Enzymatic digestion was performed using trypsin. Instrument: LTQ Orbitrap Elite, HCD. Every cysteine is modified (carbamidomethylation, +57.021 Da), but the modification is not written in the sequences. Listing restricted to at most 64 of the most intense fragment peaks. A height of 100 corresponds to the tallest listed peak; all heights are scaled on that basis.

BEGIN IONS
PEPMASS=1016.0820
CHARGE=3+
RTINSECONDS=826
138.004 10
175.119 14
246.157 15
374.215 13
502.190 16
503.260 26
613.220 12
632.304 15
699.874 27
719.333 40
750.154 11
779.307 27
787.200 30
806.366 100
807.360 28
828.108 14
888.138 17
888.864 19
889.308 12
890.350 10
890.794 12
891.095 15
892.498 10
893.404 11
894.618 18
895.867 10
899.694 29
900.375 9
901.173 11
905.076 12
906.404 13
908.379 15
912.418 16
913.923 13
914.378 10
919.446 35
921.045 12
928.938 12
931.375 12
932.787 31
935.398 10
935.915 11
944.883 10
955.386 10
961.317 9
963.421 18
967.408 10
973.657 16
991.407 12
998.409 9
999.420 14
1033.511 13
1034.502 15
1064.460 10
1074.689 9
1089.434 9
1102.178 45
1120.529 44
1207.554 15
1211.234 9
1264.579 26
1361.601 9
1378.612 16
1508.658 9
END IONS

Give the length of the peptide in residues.
31 residues.

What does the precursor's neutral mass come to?
3045.224 Da [(m/z − 1.00728) × 3].

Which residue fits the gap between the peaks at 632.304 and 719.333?
Taking the difference yields 87.029, in agreement with serine (S), residue mass 87.032.

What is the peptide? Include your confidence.
SANNDQSGM[+15.9949]GAGAGTGM[+15.9949]ENGSSNLSSEEQAR (prob. 0.99)

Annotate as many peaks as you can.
{"y1": 175.119, "y2": 246.157, "y3": 374.215, "b5": 502.190, "y4": 503.260, "b6-NH3": 613.220, "y5": 632.304, "y6": 719.333, "y7": 806.366, "y8": 919.446, "y18 2+": 935.398, "y20 2+": 999.420, "y10": 1120.529, "y11": 1207.554, "y12": 1264.579, "y13-NH3": 1361.601, "y13": 1378.612}

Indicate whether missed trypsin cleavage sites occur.
None present.

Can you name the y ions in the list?
y1, y2, y3, y4, y5, y6, y7, y8, y10, y11, y12, y13, y18 and y20.